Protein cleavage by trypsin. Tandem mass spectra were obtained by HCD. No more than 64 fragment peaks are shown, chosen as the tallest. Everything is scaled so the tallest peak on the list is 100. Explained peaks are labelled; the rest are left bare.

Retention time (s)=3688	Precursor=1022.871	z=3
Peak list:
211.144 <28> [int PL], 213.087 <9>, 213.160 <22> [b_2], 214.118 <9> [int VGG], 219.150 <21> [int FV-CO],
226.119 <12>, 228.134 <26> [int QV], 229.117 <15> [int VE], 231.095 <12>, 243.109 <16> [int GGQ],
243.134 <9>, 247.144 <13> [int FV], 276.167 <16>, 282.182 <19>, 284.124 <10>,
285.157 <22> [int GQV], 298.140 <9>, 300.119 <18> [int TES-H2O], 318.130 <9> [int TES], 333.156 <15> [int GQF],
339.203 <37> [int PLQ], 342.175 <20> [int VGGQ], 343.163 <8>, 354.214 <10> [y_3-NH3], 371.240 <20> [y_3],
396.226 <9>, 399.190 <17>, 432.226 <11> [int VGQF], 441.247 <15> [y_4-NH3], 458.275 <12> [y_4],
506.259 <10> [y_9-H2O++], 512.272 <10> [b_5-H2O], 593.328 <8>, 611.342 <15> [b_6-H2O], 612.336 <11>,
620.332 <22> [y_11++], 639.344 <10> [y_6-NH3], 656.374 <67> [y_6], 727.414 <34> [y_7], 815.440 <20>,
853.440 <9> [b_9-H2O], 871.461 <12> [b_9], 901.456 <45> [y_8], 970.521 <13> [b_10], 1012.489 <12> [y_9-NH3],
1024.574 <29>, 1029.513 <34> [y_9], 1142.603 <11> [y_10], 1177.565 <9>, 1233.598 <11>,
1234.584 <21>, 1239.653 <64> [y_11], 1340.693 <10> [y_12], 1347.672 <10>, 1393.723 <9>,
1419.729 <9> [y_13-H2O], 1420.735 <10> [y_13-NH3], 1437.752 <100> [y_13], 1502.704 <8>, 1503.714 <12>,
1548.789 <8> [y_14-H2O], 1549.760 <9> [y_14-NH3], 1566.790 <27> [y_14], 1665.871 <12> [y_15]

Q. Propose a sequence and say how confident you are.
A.
1. IVTESVGGQVVGQFVEPTPLQC[Propionamide]APTSPVR | 90%